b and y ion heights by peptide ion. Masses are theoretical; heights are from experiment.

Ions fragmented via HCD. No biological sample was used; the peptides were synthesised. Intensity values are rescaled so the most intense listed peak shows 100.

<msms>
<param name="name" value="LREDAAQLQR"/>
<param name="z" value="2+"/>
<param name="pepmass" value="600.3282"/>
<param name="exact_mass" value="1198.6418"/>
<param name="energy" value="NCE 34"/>
<ions>
<pt MZ="175.1190" y="84" assignment="y1"/>
<pt MZ="270.1924" y="19" assignment="b2"/>
<pt MZ="303.1775" y="13" assignment="y2"/>
<pt MZ="328.6718" y="7" assignment="b6++"/>
<pt MZ="392.7010" y="10" assignment="b7++"/>
<pt MZ="399.2350" y="19" assignment="b3"/>
<pt MZ="416.2616" y="19" assignment="y3"/>
<pt MZ="449.2431" y="3" assignment="b8++"/>
<pt MZ="514.2620" y="84" assignment="b4"/>
<pt MZ="543.7861" y="18" assignment="y9++"/>
<pt MZ="544.3202" y="12" assignment="y4"/>
<pt MZ="585.2991" y="20" assignment="b5"/>
<pt MZ="615.3573" y="26" assignment="y5"/>
<pt MZ="656.3362" y="35" assignment="b6"/>
<pt MZ="686.3944" y="100" assignment="y6"/>
<pt MZ="784.3948" y="74" assignment="b7"/>
<pt MZ="801.4213" y="33" assignment="y7"/>
<pt MZ="897.4789" y="28" assignment="b8"/>
<pt MZ="930.4639" y="73" assignment="y8"/>
<pt MZ="1025.5375" y="28" assignment="b9"/>
</ions>
</msms>

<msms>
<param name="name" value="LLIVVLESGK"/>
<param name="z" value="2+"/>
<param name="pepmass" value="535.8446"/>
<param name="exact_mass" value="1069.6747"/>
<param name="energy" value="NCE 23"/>
<ions>
<pt MZ="204.1343" y="2" assignment="y2"/>
<pt MZ="227.1754" y="77" assignment="b2"/>
<pt MZ="291.1663" y="4" assignment="y3"/>
<pt MZ="340.2595" y="26" assignment="b3"/>
<pt MZ="420.2089" y="9" assignment="y4"/>
<pt MZ="422.7606" y="23" assignment="y8++"/>
<pt MZ="439.3279" y="11" assignment="b4"/>
<pt MZ="479.3026" y="2" assignment="y9++"/>
<pt MZ="533.2930" y="17" assignment="y5"/>
<pt MZ="538.3963" y="7" assignment="b5"/>
<pt MZ="632.3614" y="41" assignment="y6"/>
<pt MZ="651.4803" y="3" assignment="b6"/>
<pt MZ="731.4298" y="63" assignment="y7"/>
<pt MZ="780.5229" y="1" assignment="b7"/>
<pt MZ="844.5139" y="100" assignment="y8"/>
<pt MZ="957.5979" y="7" assignment="y9"/>
</ions>
</msms>

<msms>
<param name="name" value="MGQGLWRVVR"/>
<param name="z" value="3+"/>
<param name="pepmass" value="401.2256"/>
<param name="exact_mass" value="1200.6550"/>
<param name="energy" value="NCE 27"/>
<ions>
<pt MZ="175.1190" y="4" assignment="y1"/>
<pt MZ="189.0692" y="2" assignment="b2"/>
<pt MZ="358.2217" y="2" assignment="y5++"/>
<pt MZ="443.2745" y="14" assignment="y7++"/>
<pt MZ="507.3038" y="15" assignment="y8++"/>
<pt MZ="535.8145" y="100" assignment="y9++"/>
</ions>
</msms>

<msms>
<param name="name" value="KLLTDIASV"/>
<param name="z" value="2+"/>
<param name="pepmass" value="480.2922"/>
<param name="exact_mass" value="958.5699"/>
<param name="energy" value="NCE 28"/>
<ions>
<pt MZ="118.0863" y="45" assignment="y1"/>
<pt MZ="205.1183" y="100" assignment="y2"/>
<pt MZ="242.1863" y="3" assignment="b2"/>
<pt MZ="276.1554" y="4" assignment="y3"/>
<pt MZ="355.2704" y="7" assignment="b3"/>
<pt MZ="378.2367" y="3" assignment="b7++"/>
<pt MZ="421.7527" y="4" assignment="b8++"/>
<pt MZ="456.3181" y="3" assignment="b4"/>
<pt MZ="571.3450" y="28" assignment="b5"/>
<pt MZ="684.4291" y="48" assignment="b6"/>
<pt MZ="755.4662" y="67" assignment="b7"/>
<pt MZ="842.4982" y="32" assignment="b8"/>
</ions>
</msms>

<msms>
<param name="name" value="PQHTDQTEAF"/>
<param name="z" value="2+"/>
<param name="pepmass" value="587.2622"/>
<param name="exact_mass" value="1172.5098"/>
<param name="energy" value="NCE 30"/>
<ions>
<pt MZ="166.0863" y="100" assignment="y1"/>
<pt MZ="226.1186" y="6" assignment="b2"/>
<pt MZ="237.1234" y="51" assignment="y2"/>
<pt MZ="290.1297" y="6" assignment="b5++"/>
<pt MZ="354.1590" y="13" assignment="b6++"/>
<pt MZ="363.1775" y="7" assignment="b3"/>
<pt MZ="404.6828" y="14" assignment="b7++"/>
<pt MZ="464.2252" y="5" assignment="b4"/>
<pt MZ="469.2041" y="54" assignment="b8++"/>
<pt MZ="504.7227" y="21" assignment="b9++"/>
<pt MZ="579.2521" y="15" assignment="b5"/>
<pt MZ="707.3107" y="19" assignment="b6"/>
<pt MZ="808.3584" y="15" assignment="b7"/>
<pt MZ="937.4010" y="27" assignment="b8"/>
<pt MZ="1008.4381" y="19" assignment="b9"/>
</ions>
</msms>